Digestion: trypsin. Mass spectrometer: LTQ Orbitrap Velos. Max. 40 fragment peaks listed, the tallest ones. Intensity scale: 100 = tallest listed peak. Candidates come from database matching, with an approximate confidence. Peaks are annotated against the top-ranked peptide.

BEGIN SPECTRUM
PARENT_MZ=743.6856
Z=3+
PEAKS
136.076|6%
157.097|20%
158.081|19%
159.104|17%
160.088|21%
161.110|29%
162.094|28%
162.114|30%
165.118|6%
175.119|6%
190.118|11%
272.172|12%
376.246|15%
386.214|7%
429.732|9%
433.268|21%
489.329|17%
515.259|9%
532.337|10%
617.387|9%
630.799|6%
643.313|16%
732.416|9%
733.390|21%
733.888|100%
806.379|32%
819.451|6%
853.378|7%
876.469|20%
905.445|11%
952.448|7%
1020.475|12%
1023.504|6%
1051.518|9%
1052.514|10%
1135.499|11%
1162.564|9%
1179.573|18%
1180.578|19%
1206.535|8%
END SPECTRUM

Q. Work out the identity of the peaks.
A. 136.076 = imm(Y), 175.119 = y1, 272.172 = y2, 376.246 = b1, 386.214 = y3, 489.329 = b2, 515.259 = y4, 617.387 = b3, 643.313 = y5, 732.416 = b4, 806.379 = y6, 819.451 = b5, 876.469 = b6, 905.445 = y7, 1020.475 = y8, 1023.504 = b7, 1135.499 = y9, 1206.535 = y10

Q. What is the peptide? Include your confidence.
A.
  (itraq8)-AIQDSGM(ox)ADDVYQENPR, 99%

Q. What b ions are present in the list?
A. b1, b2, b3, b4, b5, b6 and b7.

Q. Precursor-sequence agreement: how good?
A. The calculated value is m/z 743.6847, and the resulting error is +1.2 ppm.

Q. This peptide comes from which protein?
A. Nodulation protein E (PTTT1_LOCUS35120, A0A8J9SRF5), residues 93 to 109.

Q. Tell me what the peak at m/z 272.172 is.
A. That peak, m/z 272.172, is y2: the last 2 residues (PR), charge 1+.